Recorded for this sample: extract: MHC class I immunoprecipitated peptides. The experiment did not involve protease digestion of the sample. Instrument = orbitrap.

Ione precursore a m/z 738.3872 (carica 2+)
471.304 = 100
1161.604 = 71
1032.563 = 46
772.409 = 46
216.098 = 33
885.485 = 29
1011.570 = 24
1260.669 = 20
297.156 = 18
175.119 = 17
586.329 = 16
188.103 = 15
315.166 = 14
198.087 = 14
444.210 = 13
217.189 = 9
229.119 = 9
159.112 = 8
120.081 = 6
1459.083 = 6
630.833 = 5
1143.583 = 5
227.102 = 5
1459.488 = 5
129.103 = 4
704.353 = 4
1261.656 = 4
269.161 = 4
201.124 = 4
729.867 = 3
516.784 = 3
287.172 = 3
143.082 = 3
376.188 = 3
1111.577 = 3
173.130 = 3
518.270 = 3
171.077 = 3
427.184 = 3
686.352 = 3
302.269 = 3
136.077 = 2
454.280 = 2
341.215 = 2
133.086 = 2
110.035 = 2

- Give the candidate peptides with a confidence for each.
  NTVEFLWDPAKR 0.99

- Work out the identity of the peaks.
  120.08: immonium F
173.13: internal TV-CO
175.12: y1
188.10: a2
198.09: b2-H2O
201.12: internal TV
216.10: b2
229.12: internal VE
287.17: a3
297.16: b3-H2O
315.17: b3
376.19: internal VEF
427.18: b4-NH3
444.21: b4
454.28: y4-NH3
471.30: y4
516.78: y8(2+)
586.33: y5
630.83: y10(2+)
686.35: b6-H2O
704.35: b6
729.87: precursor-NH3(2+)
772.41: y6
885.49: y7
1032.56: y8
1143.58: y9-H2O
1161.60: y9
1260.67: y10

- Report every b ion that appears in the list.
  b2, b3, b4 and b6.

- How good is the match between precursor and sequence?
  With a calculated m/z of 738.3857, the error comes to +2.0 ppm.

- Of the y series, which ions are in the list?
  y1, y4, y5, y6, y7, y8, y9 and y10.

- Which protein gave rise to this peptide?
  Alpha-globin transcription factor CP2 (TFCP2, Q12800), residues 171 to 182.